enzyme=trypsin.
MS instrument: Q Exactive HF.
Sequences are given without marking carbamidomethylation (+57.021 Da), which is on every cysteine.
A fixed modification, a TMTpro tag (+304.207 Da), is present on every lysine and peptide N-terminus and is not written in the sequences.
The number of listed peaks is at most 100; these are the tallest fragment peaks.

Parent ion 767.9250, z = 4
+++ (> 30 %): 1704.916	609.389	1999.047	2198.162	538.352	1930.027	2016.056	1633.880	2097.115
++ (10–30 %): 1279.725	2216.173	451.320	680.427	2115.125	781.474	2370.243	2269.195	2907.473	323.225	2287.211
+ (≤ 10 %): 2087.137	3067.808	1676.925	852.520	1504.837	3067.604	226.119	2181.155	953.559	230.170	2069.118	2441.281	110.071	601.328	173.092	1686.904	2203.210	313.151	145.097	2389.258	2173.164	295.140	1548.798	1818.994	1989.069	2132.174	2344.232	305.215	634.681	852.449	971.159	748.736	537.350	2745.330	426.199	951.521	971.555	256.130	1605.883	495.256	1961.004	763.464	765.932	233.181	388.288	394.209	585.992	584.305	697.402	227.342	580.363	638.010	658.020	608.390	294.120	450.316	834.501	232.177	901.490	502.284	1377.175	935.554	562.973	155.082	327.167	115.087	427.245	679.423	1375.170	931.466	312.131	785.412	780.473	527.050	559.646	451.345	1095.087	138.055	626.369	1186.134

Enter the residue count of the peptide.
The peptide is 22 residues long.

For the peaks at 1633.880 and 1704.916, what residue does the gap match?
With a residue mass of 71.037, alanine (A) matches the gap of 71.036.

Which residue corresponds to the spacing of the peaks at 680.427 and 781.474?
Peak-to-peak difference 101.047; matches threonine (T), residue mass 101.048.

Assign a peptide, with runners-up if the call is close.
- SSHGSSKPQEAPQSVTATAASK - confident, 99%

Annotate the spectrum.
b_11 (1704.916), y_3 (609.389), b_14-H2O (1999.047), y_2 (538.352), b_13 (1930.027), b_10 (1633.880), b_7 (1279.725), y_1 (451.320), y_4 (680.427), y_5 (781.474), a_11 (1676.925), b_9 (1504.837), internal PQ (226.119), y_7 (953.559), immonium H (110.071), b_12(3+) (601.328), internal TA (173.092), b_11-H2O (1686.904), internal PQS (313.151), internal TA-CO (145.097), b_18 (2389.258), internal PQS-H2O (295.140), whole tag (305.215), internal PQEA (426.199), a_10 (1605.883), y_5-H2O (763.464), internal PQSVTA (584.305), y_6-H2O (834.501), b_12(2+) (901.490), b_9(3+) (502.284), y_7-H2O (935.554), internal TA-H2O (155.082), b_7(3+) (427.245), b_18-H2O(2+) (1186.134)

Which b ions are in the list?
b7, b9, b10, b11, b12, b13 and b18.

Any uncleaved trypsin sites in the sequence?
No missed cleavages.

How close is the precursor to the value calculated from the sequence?
The m/z calculates to 767.9253, so the error is -0.4 ppm.

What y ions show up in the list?
y1, y2, y3, y4, y5 and y7.